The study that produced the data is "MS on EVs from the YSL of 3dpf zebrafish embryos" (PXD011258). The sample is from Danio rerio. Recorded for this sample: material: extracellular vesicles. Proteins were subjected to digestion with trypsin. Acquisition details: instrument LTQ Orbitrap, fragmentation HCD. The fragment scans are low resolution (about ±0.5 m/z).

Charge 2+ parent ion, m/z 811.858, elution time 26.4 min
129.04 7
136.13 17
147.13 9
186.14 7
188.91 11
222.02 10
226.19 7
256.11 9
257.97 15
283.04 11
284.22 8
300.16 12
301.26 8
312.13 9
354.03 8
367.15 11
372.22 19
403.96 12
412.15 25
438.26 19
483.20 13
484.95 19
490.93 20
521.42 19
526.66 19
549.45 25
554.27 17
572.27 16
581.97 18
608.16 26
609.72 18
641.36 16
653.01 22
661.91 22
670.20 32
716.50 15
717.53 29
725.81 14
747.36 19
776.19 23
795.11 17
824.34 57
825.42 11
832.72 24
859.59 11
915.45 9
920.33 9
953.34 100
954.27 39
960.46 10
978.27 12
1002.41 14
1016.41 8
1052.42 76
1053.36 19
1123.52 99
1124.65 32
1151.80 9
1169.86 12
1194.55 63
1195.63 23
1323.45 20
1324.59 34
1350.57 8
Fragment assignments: 283.04 is b3-NH3, 300.16 is b3, 412.15 is b4-NH3, 483.20 is b5-NH3, 521.42 is y4, 526.66 is y9 2+, 554.27 is b6-NH3, 608.16 is y5, 670.20 is b7, 824.34 is y7, 825.42 is y7 13C, 953.34 is y8, 954.27 is y8 13C, 1052.42 is y9, 1053.36 is y9 13C, 1123.52 is y10, 1124.65 is y10 13C, 1194.55 is y11, 1195.63 is y11 13C, 1323.45 is y12
Potential peptides:
1) GNQEAAVESESC(cam)VSR (secure, 98%)
Modifications: carbamidomethylation on C12
Intensity explained: 53%
Protein match: Myb-binding protein 1A-like protein (mybbp1a, Q6DRL5)
Protein positions: 435-449
Protein's organism: Danio rerio